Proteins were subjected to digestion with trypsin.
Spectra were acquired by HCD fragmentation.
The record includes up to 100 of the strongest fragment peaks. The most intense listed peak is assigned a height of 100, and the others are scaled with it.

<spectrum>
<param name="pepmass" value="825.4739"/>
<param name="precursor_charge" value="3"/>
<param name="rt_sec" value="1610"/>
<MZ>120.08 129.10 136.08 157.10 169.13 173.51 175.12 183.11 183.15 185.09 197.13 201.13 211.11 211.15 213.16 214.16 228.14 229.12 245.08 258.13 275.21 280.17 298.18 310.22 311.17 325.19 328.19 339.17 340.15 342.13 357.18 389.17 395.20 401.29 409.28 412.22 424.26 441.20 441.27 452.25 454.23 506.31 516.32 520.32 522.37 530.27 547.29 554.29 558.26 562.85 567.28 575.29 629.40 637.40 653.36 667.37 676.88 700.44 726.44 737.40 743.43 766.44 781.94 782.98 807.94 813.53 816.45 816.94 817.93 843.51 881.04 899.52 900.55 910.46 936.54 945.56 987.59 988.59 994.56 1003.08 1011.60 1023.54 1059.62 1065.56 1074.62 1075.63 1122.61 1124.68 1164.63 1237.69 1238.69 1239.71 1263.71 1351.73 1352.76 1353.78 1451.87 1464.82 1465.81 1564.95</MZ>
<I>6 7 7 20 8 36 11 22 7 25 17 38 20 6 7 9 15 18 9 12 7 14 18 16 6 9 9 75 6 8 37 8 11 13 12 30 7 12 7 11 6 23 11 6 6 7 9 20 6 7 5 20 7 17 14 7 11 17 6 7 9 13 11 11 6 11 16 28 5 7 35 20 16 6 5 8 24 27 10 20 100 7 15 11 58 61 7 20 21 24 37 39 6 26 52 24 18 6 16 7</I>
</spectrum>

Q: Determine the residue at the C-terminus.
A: Lysine, K.

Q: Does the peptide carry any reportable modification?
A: No.

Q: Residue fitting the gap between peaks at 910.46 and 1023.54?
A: The two peaks differ by 113.08; this matches leucine or isoleucine (L/I), residue mass 113.08.

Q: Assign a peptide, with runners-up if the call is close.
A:
- EVQIDEPVLVLDLPANAQAAIKK (confidence 99%)

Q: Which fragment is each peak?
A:
y2 +KK 275.21
y8 843.51
y10 +PA 1011.60
y10^2 506.31
y11 +L 1124.68
y11^2 562.85
y12 +D 1239.71
y14 +VL 1451.87
y14^2 726.44
y15 +L 1564.95
y15^2 782.98
y17^2 +PV 881.04
y18^2 +E 945.56
y19^2 +D 1003.08
y20^2 +I 1059.62
b2 +EV 229.12
b3 +Q 357.18
b8 910.46
b9 +L 1023.54
b10 +V 1122.61
y1-18 129.10
b2-18 211.11
b3-18 339.17
b3-17 340.15
b4-18 452.25
b5-18 567.28
a2 201.13
internal PVL 310.22
internal VLD 328.19
internal DEP 342.13
internal PVLV 409.28
internal DEPV 441.20
internal LVLD 441.27
internal PVLVL 522.37
internal PVLVLD 637.40

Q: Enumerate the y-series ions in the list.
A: y2, y8, y10, y11, y12, y14, y15, y17, y18, y19 and y20.

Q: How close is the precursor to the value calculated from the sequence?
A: The calculated m/z equals 825.4670; accordingly, the error equals +8.4 ppm.

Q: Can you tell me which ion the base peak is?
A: Peak at m/z 1011.60, assigned y10: the last 10 residues (PANAQAAIKK), charge 1+.

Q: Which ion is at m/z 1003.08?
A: It is y19^2 at m/z 1003.08: the last 19 residues (DEPVLVLDLPANAQAAIKK), charge 2+.